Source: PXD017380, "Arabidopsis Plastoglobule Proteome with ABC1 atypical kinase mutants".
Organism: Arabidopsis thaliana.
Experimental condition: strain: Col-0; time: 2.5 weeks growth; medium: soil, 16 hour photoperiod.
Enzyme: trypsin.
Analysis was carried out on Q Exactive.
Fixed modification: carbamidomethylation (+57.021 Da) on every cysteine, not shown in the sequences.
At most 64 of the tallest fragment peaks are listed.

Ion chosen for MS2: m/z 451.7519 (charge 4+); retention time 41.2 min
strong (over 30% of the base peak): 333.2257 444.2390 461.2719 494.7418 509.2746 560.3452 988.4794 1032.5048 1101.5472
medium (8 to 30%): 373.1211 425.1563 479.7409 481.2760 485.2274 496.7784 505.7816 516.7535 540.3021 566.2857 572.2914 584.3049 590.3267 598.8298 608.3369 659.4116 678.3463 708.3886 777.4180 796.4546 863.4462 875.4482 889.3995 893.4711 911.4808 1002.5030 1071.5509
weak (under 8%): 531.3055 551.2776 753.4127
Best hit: VPTPNVSVVDLVVQVSK and an aluminium ion in place of three protons (+23.958 Da), position not fixed by the fragments 90%
Fragment matches:
y4 461.2719
y5 560.3452
y6 659.4116
y8 911.4808
y9^2 505.7816
y11^2 598.8298
b5 509.2746
b6 608.3369
b10 1032.5048
y4-NH3 444.2390
y8-H2O 893.4711
y9-H2O^2 496.7784
b6-H2O 590.3267
b7-NH3 678.3463
b8-NH3 777.4180
a5 481.2760